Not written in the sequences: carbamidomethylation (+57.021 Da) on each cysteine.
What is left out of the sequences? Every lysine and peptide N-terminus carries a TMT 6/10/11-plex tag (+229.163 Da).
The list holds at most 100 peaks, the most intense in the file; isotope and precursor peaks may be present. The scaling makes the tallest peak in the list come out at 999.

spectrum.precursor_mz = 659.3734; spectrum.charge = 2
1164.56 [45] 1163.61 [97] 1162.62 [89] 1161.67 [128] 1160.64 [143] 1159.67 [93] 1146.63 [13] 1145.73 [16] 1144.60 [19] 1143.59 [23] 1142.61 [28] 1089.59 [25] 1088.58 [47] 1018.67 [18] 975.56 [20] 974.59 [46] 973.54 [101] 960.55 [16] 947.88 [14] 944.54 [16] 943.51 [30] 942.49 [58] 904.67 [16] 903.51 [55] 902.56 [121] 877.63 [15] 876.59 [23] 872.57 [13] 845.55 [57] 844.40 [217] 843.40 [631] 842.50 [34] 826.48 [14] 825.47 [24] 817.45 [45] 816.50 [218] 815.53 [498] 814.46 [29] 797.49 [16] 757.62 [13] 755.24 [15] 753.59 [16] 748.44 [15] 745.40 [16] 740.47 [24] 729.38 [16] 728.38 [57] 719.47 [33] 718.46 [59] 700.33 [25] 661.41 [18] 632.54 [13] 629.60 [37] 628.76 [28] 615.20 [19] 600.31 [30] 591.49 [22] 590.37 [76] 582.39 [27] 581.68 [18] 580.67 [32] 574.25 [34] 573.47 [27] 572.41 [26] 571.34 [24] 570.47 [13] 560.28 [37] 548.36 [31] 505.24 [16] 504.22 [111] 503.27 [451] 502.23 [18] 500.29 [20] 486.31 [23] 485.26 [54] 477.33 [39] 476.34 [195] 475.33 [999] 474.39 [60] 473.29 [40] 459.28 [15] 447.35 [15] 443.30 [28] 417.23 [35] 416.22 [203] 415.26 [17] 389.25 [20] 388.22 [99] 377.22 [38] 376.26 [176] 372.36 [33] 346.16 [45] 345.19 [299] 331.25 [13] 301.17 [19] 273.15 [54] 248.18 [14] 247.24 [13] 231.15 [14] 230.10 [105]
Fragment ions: b1 345.19; y1 376.26; y1+i 377.22; a2 388.22; b2 416.22; b2+i 417.23; y2 475.33; y2+i 476.34; b3-H2O 485.26; b3-H2O+i 486.31; b3 503.27; b3+i 504.22; b4-H2O 582.39; y3 590.37; y3+i 591.49; b4 600.31; y5 718.46; y5+i 719.47; b6 728.38; b6+i 729.38; y6 815.53; y6+i 816.50; b7-H2O 825.47; b7-H2O+i 826.48; b7 843.40; b7+i 844.40; y7 902.56; y7+i 903.51; b8 942.49; b8+i 943.51; y8 973.54; y8+i 974.59
Interpretation: DASPGADVK (0.99)
Mods: only the fixed ones; Calculated monoisotopic mass: 1316.7342 Da; Explained intensity: 70%; Cleavages seen: 7 of 8; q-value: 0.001

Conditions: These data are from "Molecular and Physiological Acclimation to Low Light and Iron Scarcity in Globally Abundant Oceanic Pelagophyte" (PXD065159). The specimen is from Pelagomonas calceolata. Recorded for this sample: strain: CCMP1756; material: cells; medium: Aquil synthetic seawater; mixed conditions: iron replete, deplete and resupply at high and low light, day and night, plus pooled reference; fraction: 10. The protease used was trypsin. Spectra were recorded on LTQ Orbitrap Velos using CID fragmentation. Expect fragment mass errors of up to 0.5 m/z.